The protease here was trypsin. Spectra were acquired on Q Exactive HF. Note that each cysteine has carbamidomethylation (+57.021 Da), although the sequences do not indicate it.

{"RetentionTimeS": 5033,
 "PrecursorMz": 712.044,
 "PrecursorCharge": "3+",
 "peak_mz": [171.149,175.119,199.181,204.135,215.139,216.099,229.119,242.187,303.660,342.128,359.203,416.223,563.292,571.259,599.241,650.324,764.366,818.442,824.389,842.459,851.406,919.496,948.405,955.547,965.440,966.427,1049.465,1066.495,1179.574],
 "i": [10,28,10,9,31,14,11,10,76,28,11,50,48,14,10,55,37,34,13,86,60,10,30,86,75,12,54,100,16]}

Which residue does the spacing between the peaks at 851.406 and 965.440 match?
The separation is 114.034, consistent with asparagine (N) at residue mass 114.043.

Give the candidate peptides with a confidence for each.
LKTGDVVEIITNSNSFGPSR, secure, 99%

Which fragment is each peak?
y10 (1066.495), b9 (955.547), b8 (842.459), y9 (965.440), y8 (851.406), y6 (650.324), y10-NH3 (1049.465), y4 (416.223), y5 (563.292), y7 (764.366), internal IT (215.139), y9-NH3 (948.405), y1 (175.119), y11 (1179.574), internal TN (216.099), internal VE (229.119), y3 (359.203), b2 (242.187)

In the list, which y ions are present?
y1, y3, y4, y5, y6, y7, y8, y9, y10 and y11.

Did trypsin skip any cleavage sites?
Yes, 1: after K2.

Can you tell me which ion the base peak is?
The peak at m/z 1066.495 comes from y10, that is, the last 10 residues (TNSNSFGPSR), charge 1+.